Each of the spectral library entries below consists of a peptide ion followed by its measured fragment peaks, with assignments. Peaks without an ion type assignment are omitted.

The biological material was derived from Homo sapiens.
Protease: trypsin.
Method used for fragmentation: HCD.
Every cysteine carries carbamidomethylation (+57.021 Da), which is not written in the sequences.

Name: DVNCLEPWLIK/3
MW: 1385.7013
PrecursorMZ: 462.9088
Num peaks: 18
102.055 73 immonium E
129.102 44 y1-H2O
130.086 33 y1-NH3
133.043 24 immonium C(cam)
147.113 47 y1
159.091 10 immonium W
187.108 61 a2
215.103 14 b2
260.197 14 y2
328.709 48 y5++
329.147 20 b3
373.277 25 y3
397.223 69 PWL internal
489.172 45 b4
559.359 10 y4
656.413 100 y5
767.441 9 y6-H2O
785.457 7 y6
Assignment confidence: 99%

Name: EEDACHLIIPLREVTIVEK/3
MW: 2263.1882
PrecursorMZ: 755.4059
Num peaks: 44
102.056 17 a1
110.072 11 immonium H
129.102 33 y1-H2O
130.086 23 y1-NH3
133.043 4 immonium C(cam)
147.113 39 y1
173.129 4 VT-CO internal
201.123 18 VT internal
229.118 7 EV internal
231.097 14 a2
241.082 9 b2-H2O
258.144 23 y2-H2O
276.156 22 y2
356.109 13 b3-H2O
374.120 6 b3
375.225 7 y3
592.357 21 y10++
631.031 13 y16+++
648.898 12 y11++
669.379 14 y17+++
705.444 13 y12++
705.944 18 y12++ 13C
724.232 7 b6-H2O
749.400 100 precursor-H2O+++
761.984 18 y13++
762.488 21 y13++ 13C
830.520 18 y14++
831.021 22 y14++ 13C
838.430 7 b14++
855.322 12 b7
879.940 8 b15-H2O++
880.440 14 b15-NH3++
888.947 12 b15++
910.524 14 y15++
936.483 13 b16-H2O++
945.495 13 b16++
968.429 9 b8
986.012 4 b17-H2O++
995.037 10 b17++
1003.553 11 y17++
1051.031 9 b18-NH3++
1059.553 10 b18++
1081.501 7 b9
1183.693 10 y10
Assignment confidence: 99%

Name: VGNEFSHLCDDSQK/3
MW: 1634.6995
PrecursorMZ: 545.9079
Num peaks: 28
120.081 5 immonium F
129.102 29 a2
130.086 6 y1-NH3
147.113 16 y1
157.097 24 b2
172.071 7 GN internal
173.092 51 y3-NH3++
216.098 5 SQ internal
244.093 6 NE internal
271.140 5 b3
301.114 9 GNE internal
362.203 15 y3
477.230 9 y4
501.719 7 y8++
592.252 4 y5
618.769 21 y10++
674.284 10 y11-H2O++
683.291 15 y11++
731.805 6 y12-NH3++
740.311 27 y12++
752.288 19 y6
759.823 5 y13-H2O++
760.311 27 y13-NH3++
768.822 100 y13++
865.371 15 y7
1002.431 10 y8
1089.459 11 y9
1236.538 4 y10
Assignment confidence: 99%